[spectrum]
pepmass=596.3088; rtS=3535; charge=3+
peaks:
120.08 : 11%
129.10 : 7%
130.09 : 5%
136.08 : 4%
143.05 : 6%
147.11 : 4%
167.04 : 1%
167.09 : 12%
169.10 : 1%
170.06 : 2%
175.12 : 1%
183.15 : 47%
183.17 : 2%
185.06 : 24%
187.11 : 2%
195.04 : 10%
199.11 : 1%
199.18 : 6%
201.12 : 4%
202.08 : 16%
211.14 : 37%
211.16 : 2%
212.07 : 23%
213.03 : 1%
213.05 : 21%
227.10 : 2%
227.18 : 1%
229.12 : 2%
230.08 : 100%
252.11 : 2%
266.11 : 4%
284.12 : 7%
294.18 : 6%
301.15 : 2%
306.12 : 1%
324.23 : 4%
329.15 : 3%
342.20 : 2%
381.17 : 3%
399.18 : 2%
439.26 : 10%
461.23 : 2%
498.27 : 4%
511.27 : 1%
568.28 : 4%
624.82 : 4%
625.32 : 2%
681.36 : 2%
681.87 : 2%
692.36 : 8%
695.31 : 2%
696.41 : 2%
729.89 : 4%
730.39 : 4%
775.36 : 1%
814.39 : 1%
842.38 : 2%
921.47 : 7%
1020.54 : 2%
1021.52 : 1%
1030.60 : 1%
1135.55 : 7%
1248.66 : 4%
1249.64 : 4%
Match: DNVPLIDVTQH(+57.02)GFFK (0.75); other (0.25)
Assigned peaks: {"147.11": "y1 +K", "294.18": "y2 +F", "498.27": "y4 +GF", "692.36": "y5 +H(+57.02)", "921.47": "y7 +TQ", "461.23": "y7^2", "1020.54": "y8 +V", "1135.55": "y9 +D", "568.28": "y9^2", "1248.66": "y10 +I", "624.82": "y10^2", "681.36": "y11^2 +L", "729.89": "y12^2 +P", "230.08": "b2 +DN", "329.15": "b3 +V", "129.10": "y1-H2O", "130.09": "y1-NH3", "212.07": "b2-H2O", "213.05": "b2-NH3", "202.08": "a2", "301.15": "a3", "183.15": "int. PL-CO", "199.18": "int. LI-CO", "201.12": "int. VT", "211.14": "int. PL", "227.18": "int. LI", "229.12": "int. ID", "252.11": "int. H(+57.02)G", "324.23": "int. PLI", "342.20": "int. LID", "399.18": "int. H(+57.02)GF", "439.26": "int. PLID", "120.08": "immonium F", "730.39": "y12^2 13C"}

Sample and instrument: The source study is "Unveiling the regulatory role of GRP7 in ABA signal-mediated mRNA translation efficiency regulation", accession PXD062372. Species of origin: Arabidopsis thaliana. Experimental condition: material: seedlings, 3 days old; strain: Col-0; genotype: pACTIN2::FLAG-eL18y transgenic; extract: anti-FLAG immunoprecipitate; method: in-gel digest, nanoLC-MS/MS Q Exactive. Enzyme used for proteolysis: trypsin. Precursor fragmentation: HCD.